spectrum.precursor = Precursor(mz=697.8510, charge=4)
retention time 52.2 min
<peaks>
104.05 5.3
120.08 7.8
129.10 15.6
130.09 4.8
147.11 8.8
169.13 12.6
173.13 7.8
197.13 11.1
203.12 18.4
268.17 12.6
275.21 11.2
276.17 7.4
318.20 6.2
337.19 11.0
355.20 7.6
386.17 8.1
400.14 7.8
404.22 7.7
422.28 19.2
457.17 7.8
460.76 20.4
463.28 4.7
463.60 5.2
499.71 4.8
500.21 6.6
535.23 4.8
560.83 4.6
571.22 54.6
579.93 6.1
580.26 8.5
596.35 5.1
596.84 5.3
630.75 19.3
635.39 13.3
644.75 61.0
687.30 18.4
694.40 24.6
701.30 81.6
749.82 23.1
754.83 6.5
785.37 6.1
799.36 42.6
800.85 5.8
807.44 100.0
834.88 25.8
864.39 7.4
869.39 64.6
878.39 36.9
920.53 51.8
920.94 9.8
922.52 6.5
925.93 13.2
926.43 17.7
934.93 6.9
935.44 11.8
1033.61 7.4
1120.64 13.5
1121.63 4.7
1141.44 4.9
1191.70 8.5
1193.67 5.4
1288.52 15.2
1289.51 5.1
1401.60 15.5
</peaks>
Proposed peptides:
1. MVGFNPDNIDFIPVASLLGDNVFKK plus a potassium ion in place of a proton (+37.956 Da), site not determined 0.90
Source protein: Elongation factor 1-alpha (tuf, Q6LXI1) | Protein's organism: Methanococcus maripaludis | Observed mass: 2787.375 Da
Marked peaks:
- imm. M, 104.05
- imm. F, 120.08
- y1-H2O, 129.10
- y1-NH3, 130.09
- y1, 147.11
- a2, 203.12
- internal PVA, 268.17
- y2, 275.21
- y5++, 318.20
- internal PVAS, 355.20
- internal GDNV, 386.17
- y7++, 404.22
- y3, 422.28
- y8++, 460.76
- y13+++, 463.28
- y10++, 560.83
- y11++, 596.35
- y11++ iso1, 596.84
- y5, 635.39
- y13++, 694.40
- y7, 807.44
- y8, 920.53
- y9, 1033.61
- y10, 1120.64
- b10, 1141.44
- y11, 1191.70
- b11, 1288.52
- b12, 1401.60

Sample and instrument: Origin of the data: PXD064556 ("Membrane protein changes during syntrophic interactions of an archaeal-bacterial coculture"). The study covers Nitratidesulfovibrio vulgaris str. Hildenborough and Methanococcus maripaludis S2. Recorded for this sample: treatment: monoculture; material: whole cells; medium: CCMA medium, anaerobic, 37 °C; time: stationary phase. Proteins were subjected to digestion with trypsin. The instrument was Orbitrap Exploris 480, and the fragmentation method was HCD.